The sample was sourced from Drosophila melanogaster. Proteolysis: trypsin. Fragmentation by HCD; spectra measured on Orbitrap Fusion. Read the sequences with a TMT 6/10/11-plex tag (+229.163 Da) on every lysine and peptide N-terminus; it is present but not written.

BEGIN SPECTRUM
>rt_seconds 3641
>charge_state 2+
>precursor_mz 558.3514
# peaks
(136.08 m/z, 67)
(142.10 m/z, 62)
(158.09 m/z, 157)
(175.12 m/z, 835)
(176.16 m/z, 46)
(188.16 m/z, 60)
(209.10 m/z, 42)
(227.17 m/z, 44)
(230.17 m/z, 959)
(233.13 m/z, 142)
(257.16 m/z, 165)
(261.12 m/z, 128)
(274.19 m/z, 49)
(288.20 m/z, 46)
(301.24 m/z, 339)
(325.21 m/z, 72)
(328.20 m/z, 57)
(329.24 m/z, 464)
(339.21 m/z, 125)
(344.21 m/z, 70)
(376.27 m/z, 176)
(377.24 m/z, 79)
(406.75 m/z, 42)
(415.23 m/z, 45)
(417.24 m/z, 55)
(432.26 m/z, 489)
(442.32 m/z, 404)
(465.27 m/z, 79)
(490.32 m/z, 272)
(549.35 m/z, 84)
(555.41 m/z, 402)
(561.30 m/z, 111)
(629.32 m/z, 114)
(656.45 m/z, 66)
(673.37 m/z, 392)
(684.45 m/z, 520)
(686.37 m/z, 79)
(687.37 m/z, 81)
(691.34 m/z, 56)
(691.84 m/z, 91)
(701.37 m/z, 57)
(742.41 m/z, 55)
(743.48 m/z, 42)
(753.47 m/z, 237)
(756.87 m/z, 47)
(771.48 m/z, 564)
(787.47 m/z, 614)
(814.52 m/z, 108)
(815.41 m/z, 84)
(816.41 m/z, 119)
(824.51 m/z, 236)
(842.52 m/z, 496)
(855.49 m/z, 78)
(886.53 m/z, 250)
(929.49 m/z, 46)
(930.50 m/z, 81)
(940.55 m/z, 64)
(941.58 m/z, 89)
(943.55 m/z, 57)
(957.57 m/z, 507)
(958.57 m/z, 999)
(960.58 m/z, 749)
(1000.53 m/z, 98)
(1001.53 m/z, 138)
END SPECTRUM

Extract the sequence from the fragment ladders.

The neutral mass of the precursor (m/z 558.3514, 2+) is 1114.688 Da.

y series from the C-terminal end, starting value H2O + H+ (19.018):
y1 175.12: +156.10 = R
y2 274.19: +99.07 = V
y4 432.26: +158.07 = a gap that fits A + S, or G + T (order open)
y5 561.30: +129.04 = E
y7 787.47: +226.17 = perhaps L/I + L/I
The gap from the last y ion to the whole peptide (MH+) is 328.23, which corresponds to V with the terminal +229.16

From the N-terminus, the b series, with one proton (1.007) as its origin:
b1 329.24: +328.23 = V with the terminal +229.16
b2 442.32: +113.08 = L/I
b3 555.41: +113.09 = L/I
b4 684.45: +129.04 = E
b5 771.48: +87.03 = S
b6 842.52: +71.04 = A
b7 941.58: +99.06 = V
The whole peptide (MH+ - H2O) lies 156.10 above the last b ion, matching R

Assigned peptide VLLESAVR, theoretical mass 1114.691 Da. Caveat: nothing in these steps tells L from I.

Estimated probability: 99%
Ion assignments: 158.09: y1-NH3, 175.12: y1, 227.17: internal-LL, 230.17: tag ion, 257.16: y2-NH3, 274.19: y2, 301.24: a1, 328.20: y3-NH3, 329.24: b1, 415.23: y4-NH3, 432.26: y4, 442.32: b2, 549.35: prec-H2O++, 555.41: b3, 561.30: y5, 656.45: a4, 684.45: b4, 743.48: a5, 753.47: b5-H2O, 771.48: b5, 787.47: y7, 814.52: a6, 824.51: b6-H2O, 842.52: b6, 941.58: b7